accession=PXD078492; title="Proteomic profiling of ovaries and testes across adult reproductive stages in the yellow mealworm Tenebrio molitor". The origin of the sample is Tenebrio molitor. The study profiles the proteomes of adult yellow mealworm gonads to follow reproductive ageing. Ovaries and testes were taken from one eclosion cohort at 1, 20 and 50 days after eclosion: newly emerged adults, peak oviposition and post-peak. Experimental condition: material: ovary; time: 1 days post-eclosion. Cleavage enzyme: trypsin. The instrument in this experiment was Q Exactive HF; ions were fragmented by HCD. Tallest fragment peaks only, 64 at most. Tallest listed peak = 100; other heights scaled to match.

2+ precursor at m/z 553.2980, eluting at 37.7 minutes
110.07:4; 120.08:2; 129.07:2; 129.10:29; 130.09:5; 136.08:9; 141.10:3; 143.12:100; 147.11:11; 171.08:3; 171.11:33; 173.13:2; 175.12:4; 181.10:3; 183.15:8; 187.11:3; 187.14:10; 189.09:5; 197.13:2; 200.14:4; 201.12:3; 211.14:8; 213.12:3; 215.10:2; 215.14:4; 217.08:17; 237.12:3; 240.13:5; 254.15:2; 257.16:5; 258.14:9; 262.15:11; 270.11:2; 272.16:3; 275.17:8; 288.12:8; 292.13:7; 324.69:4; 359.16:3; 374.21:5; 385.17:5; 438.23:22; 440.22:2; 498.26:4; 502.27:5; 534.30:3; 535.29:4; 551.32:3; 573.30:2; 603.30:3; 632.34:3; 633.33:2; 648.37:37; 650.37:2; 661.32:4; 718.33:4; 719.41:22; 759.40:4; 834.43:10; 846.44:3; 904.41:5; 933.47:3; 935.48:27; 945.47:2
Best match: AVTDAPIYQK - near certain, 99%
Modifications: none | Precursor error: -0.1 ppm | Matched intensity: 78% | Cleavages seen: 8 of 9 | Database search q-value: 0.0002 | Species: Tenebrio molitor | Precursor neutral mass: 1104.581 Da | Order not fixed by the main ion series: A1-V2
Annotated peaks: 129.10 [y1-H2O] | 130.09 [y1-NH3] | 136.08 [imm. Y] | 143.12 [a2] | 147.11 [y1] | 171.11 [b2] | 173.13 [internal VT-CO] | 183.15 [internal PI-CO] | 189.09 [internal TD-CO] | 201.12 [internal VT] | 211.14 [internal PI] | 217.08 [internal TD] | 254.15 [b3-H2O] | 257.16 [y2-H2O] | 258.14 [y2-NH3] | 270.11 [internal TDA-H2O] | 272.16 [b3] | 275.17 [y2] | 288.12 [internal TDA] | 292.13 [internal YQ] | 324.69 [y5^2+] | 374.21 [internal PIY] | 385.17 [internal TDAP] | 438.23 [y3] | 440.22 [b5-H2O] | 502.27 [internal PIYQ] | 551.32 [y4] | 648.37 [y5] | 719.41 [y6] | 834.43 [y7] | 935.48 [y8]